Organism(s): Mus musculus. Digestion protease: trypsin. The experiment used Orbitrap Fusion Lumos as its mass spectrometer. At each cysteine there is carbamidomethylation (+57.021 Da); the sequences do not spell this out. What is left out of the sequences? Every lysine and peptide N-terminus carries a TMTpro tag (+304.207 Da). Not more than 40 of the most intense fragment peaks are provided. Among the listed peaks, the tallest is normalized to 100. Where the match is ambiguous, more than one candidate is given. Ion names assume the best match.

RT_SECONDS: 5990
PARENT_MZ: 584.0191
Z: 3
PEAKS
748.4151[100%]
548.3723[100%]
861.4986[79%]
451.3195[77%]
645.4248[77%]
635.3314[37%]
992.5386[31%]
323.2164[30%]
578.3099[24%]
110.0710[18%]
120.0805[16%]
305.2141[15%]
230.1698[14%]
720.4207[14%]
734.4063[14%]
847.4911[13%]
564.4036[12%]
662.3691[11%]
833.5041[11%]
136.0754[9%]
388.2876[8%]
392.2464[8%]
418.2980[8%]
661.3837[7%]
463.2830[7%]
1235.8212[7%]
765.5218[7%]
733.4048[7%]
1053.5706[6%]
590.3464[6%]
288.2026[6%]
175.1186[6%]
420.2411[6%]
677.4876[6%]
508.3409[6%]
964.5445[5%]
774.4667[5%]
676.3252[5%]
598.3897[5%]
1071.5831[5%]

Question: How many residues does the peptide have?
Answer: 11 residues in total.

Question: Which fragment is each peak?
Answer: {"451.32": "y1 +K", "548.37": "y2 +P", "645.42": "y3 +P", "323.22": "y3++", "392.25": "b1 +S", "463.28": "b2 +A", "578.31": "b3 +N(+0.98)", "635.33": "b4 +G", "748.42": "b5 +L", "861.50": "b6 +L", "992.54": "b7 +M", "720.42": "a5", "833.50": "a6", "964.54": "a7", "305.21": "intact tag"}

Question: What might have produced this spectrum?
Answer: SAN(+0.98)GLLMLPPK 99%